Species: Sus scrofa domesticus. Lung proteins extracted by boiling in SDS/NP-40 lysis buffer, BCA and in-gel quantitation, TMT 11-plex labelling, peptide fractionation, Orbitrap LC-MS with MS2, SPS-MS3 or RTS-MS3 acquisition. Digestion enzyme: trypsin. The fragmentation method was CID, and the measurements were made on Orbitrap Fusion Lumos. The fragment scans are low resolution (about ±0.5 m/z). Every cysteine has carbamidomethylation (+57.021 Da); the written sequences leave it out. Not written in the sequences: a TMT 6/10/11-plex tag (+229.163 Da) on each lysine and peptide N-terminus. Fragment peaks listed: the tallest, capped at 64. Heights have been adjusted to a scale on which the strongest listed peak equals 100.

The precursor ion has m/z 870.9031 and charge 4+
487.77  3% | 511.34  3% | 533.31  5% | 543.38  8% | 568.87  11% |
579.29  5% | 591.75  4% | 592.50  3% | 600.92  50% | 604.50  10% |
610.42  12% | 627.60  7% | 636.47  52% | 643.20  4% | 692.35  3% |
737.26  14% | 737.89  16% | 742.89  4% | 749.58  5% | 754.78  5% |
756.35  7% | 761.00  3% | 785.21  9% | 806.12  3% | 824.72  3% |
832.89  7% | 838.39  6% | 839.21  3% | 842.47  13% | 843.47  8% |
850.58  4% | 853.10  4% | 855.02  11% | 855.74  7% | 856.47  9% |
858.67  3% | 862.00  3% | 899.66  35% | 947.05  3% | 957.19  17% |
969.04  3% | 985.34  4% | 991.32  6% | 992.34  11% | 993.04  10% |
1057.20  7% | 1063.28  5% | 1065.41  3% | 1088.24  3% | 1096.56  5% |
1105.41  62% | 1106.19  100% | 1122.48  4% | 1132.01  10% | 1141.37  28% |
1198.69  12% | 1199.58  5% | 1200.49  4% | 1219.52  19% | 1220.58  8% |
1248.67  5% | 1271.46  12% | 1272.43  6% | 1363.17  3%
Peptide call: M[Oxidation]EHLSGGQDAPEADSPEQHPGPPAAEAEQPR
Confidence in the match: 0.99
Other contenders: none found
PTMs: oxidation on M1
Formula: C142[13C]4H223N42[15N]O54S
Calculated mass: 3479.5851 Da
Precursor mass error: -0.5 ppm
Explained intensity: 54%
Peak identities: y10 1065.41, y11 1122.48, y12 1219.52, y12++ 610.42, y17++ 899.66, y19++ 992.34, y21++ 1105.41, y21+++ 737.26, y22++ 1141.37, y23++ 1198.69, y27++ 1363.17, b3 643.20, b4 756.35, b8++ 543.38, b9++ 600.92, b10 1271.46, b10++ 636.47, b13++ 785.21, b14++ 842.47, y18++ or b7 957.19, y12 isotope 1220.58, b10 isotope 1272.43